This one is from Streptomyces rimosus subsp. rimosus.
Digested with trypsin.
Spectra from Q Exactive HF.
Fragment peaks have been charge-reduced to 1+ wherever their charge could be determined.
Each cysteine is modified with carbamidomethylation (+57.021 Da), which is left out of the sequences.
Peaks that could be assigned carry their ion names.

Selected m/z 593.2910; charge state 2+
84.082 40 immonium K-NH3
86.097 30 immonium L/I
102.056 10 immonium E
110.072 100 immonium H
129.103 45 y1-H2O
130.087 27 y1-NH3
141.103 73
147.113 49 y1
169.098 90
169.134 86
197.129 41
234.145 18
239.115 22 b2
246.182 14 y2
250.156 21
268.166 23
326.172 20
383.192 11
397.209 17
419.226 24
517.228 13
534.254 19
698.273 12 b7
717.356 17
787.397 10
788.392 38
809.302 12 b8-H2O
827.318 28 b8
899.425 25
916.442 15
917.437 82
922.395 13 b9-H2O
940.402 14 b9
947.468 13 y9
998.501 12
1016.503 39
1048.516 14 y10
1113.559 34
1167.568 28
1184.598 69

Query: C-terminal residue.
Lysine [K].

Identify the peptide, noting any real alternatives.
HTDSAADELVK 99%

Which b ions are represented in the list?
b2, b7, b8 and b9.

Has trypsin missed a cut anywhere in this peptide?
None present.

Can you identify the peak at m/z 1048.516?
The ion observed at m/z 1048.516 is y10. It represents the last 10 residues (TDSAADELVK), charge 1+.